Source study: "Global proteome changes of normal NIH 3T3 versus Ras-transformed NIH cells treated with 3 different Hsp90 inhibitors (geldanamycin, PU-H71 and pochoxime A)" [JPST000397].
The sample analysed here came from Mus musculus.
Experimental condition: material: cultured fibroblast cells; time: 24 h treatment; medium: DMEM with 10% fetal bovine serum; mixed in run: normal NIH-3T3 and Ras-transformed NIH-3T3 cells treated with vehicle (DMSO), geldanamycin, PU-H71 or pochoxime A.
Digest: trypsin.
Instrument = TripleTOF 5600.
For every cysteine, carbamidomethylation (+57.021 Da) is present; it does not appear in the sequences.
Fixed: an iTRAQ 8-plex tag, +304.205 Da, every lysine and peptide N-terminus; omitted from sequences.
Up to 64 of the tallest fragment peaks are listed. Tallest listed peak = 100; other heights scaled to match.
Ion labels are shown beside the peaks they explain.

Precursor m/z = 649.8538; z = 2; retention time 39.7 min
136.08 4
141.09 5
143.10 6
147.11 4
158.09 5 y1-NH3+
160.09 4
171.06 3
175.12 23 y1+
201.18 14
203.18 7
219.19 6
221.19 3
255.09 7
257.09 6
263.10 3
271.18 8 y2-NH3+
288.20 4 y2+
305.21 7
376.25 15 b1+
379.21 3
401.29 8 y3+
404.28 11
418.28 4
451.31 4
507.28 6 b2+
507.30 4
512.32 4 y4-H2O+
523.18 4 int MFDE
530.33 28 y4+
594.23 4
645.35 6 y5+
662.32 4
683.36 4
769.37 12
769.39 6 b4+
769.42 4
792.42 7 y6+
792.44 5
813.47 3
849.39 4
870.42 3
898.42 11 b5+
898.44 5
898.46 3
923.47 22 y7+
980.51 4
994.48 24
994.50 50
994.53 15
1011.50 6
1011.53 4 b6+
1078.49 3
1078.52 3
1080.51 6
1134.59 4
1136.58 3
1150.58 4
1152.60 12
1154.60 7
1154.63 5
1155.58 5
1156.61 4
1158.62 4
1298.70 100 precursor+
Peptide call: AMFDEILR, almost certain, 99%
Chemical formula: C51[13C]7H95N14[15N]O16S; Theoretical neutral mass: 1297.7007 Da; Matched intensity: 45%; Bond coverage: 7 of 7; Source protein: HCLS1-binding protein 3 (Hs1bp3, Q3TC93); Location: 110-117; Taxon: Mus musculus; Precursor neutral mass: 1297.693 Da